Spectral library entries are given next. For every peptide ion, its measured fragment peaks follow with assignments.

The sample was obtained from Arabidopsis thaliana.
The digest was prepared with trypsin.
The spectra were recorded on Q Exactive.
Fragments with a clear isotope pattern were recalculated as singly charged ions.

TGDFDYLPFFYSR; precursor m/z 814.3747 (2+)
  120.080 | 0.02 [immonium F]
  130.064 | 0.02
  136.075 | 0.03 [immonium Y]
  161.596 | 0.02
  175.118 | 0.02 [y1]
  178.743 | 0.02
  260.110 | 0.02
  273.220 | 0.03
  274.101 | 0.12 [b3]
  348.499 | 0.02
  378.127 | 0.03 [int(DFD)]
  456.375 | 0.08
  461.735 | 0.03
  518.185 | 0.05 [b5-H2O]
  522.730 | 0.03
  559.252 | 0.03
  593.567 | 0.03
  683.367 | 0.03
  786.679 | 0.05
  805.029 | 0.03
  806.652 | 0.03
  816.397 | 1.00 [y6]
  897.454 | 0.13
  918.458 | 0.03
  929.392 | 0.04
  929.481 | 0.29 [y7]
  1092.534 | 0.16 [y8]
  1207.568 | 0.15 [y9]
  1212.675 | 0.04
Assignment confidence: near certain, 99%